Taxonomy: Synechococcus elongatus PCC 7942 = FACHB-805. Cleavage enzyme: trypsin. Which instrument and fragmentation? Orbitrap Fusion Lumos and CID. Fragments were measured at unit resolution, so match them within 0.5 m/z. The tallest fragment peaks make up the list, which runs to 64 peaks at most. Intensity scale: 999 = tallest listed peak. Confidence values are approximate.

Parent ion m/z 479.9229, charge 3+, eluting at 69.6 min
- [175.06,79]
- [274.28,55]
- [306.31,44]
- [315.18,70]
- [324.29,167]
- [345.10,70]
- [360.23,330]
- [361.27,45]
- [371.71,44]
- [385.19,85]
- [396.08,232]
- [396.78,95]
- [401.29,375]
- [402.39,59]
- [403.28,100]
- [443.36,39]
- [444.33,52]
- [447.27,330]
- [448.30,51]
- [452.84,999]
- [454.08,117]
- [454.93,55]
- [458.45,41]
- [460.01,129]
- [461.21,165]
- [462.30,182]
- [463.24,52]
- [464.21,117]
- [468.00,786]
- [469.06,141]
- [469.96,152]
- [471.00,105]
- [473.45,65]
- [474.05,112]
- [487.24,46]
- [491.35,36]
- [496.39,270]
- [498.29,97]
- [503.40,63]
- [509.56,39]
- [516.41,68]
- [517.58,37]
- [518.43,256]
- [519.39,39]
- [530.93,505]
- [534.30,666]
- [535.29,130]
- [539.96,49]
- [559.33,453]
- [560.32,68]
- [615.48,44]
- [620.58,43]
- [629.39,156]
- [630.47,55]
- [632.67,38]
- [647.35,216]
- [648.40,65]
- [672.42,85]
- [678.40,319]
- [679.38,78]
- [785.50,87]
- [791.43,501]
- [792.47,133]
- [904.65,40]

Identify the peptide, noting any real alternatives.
{"[TMT6plex]-EGDFLLSSGQR": 0.99}

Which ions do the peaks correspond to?
175.06 y1, 324.29 y6++, 360.23 y3, 361.27 y3 13C, 447.27 y4, 448.30 y4 13C, 452.84 b6++, 474.05 precursor-H2O+++, 487.24 b7-H2O++, 496.39 b7++, 530.93 b8-H2O++, 534.30 y5, 535.29 y5 13C, 539.96 b8++, 559.33 b9-H2O++, 629.39 y6-H2O, 630.47 y6-H2O 13C, 647.35 y6, 648.40 y6 13C, 678.40 b4, 679.38 b4 13C, 791.43 b5, 792.47 b5 13C, 904.65 b6